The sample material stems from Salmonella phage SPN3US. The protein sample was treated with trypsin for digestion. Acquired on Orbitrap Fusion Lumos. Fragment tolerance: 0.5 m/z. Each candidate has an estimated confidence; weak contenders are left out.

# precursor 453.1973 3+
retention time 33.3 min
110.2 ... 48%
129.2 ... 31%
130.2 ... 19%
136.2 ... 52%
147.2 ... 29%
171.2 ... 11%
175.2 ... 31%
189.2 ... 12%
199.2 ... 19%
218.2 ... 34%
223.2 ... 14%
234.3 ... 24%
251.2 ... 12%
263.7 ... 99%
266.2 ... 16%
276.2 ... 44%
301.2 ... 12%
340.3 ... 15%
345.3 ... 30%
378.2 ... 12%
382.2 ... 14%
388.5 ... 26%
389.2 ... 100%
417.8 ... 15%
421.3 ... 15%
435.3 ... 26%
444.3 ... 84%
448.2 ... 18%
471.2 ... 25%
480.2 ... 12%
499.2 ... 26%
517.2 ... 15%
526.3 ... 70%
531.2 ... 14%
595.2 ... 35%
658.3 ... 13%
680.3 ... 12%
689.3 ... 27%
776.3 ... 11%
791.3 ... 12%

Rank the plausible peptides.
M(+15.99)KGDM(+15.99)PADFDAK
Estimated probability: 0.99

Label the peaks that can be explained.
b2 (276.2); y5 or b5 (595.2); y2 (218.2); y1-H2O (129.2); y1 (147.2); b4 (448.2); y7^2+ or b7^2+ (382.2); y4 (480.2)

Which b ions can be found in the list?
b2 and b4.

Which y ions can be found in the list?
y1, y2 and y4.

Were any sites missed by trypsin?
Count: 1. Location: after K2.